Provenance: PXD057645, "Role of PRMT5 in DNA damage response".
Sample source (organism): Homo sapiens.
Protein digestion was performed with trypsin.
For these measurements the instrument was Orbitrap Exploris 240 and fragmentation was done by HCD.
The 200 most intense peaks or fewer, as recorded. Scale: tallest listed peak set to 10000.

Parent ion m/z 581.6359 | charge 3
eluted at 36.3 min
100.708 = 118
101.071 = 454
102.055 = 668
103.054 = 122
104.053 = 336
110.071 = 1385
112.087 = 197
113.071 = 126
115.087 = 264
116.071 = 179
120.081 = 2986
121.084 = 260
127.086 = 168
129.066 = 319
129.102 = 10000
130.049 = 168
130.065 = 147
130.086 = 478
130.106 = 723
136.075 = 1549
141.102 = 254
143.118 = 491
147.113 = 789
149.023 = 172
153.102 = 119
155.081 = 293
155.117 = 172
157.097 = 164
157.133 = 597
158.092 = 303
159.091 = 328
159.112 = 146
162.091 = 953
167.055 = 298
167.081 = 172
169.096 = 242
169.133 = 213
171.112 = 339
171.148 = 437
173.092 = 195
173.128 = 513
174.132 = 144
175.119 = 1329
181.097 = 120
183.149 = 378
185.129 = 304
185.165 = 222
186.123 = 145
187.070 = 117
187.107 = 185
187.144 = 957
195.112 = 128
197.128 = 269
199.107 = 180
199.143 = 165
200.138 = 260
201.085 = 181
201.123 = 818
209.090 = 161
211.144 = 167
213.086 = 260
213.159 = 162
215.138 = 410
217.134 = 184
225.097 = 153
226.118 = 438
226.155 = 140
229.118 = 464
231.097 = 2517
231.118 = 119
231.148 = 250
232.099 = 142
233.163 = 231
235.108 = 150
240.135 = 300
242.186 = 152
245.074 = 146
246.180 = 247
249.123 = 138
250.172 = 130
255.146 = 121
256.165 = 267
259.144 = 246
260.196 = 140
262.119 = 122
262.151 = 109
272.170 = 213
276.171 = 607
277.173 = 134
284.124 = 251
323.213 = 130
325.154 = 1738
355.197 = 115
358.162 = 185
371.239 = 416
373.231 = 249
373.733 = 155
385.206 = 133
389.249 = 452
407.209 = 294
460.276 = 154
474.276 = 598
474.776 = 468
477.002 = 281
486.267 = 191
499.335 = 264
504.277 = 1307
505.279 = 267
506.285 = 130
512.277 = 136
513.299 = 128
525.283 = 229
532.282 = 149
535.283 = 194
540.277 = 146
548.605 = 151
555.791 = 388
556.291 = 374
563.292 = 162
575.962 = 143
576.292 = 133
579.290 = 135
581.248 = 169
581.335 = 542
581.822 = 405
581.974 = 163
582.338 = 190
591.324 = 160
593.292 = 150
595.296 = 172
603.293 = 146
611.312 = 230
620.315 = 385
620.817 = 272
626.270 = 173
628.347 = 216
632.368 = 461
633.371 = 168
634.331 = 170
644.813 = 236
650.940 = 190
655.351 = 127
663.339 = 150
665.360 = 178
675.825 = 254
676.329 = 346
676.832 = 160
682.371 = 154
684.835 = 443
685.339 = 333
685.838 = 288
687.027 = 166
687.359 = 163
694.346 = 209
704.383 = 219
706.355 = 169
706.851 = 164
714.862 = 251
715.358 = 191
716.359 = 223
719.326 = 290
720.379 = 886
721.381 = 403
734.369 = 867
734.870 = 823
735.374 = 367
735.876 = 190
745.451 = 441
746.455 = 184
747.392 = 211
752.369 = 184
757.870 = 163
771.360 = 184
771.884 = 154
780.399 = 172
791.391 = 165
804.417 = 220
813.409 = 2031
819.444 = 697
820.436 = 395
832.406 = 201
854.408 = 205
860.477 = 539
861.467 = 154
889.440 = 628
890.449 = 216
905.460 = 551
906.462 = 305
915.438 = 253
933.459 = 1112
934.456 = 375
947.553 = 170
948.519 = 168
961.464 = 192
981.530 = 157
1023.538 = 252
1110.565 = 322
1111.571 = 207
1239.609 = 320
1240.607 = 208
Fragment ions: 175.119 y1 +R, 389.249 y3 +TL, 632.368 y5 +KD, 745.451 y6 +L, 373.231 y6²⁺, 860.477 y7 +D, 1023.538 y8 +Y, 512.277 y8²⁺, 1110.565 y9 +S, 555.791 y9²⁺, 684.835 y11²⁺ +EE, 734.369 y12²⁺ +V, 276.171 b2 +FK, 504.277 b4 +VE, 1239.609 b10, 620.315 b10²⁺, 158.092 y1-NH3, 371.239 y3-H2O, 186.123 y3-H2O²⁺, 675.825 y11-H2O²⁺, 676.329 y11-NH3²⁺, 259.144 b2-NH3, 486.267 b4-H2O, 611.312 b10-H2O²⁺, 575.962 precursor-NH3³⁺, 358.162 internal-VEE, 102.055 immonium E, 112.087 immonium R-NH3, 120.081 immonium F, 136.075 immonium Y, 121.084 immonium F 13C, 277.173 b2 13C, 373.733 y6²⁺ 13C, 505.279 b4 13C, 506.285 b4 13C2, 556.291 y9²⁺ 13C, 576.292 precursor-NH3³⁺ 13C, 620.817 b10²⁺ 13C, 633.371 y5 13C, 676.832 y11-NH3²⁺ 13C, 685.339 y11²⁺ 13C, 685.838 y11²⁺ 13C2, 734.870 y12²⁺ 13C, 735.374 y12²⁺ 13C2, 735.876 y12²⁺ 13C3, 746.455 y6 13C, 1111.571 y9 13C, 1240.607 b10 13C
Possible sequences:
- FKVEESYDLKDTLR [high, 99%]
Monoisotopic mass: 1741.8887 Da
Share of listed intensity explained: 27%
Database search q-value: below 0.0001
From protein: Serpin B3 (SERPINB3, P29508)
Protein positions: 287-300
Protein's organism: Homo sapiens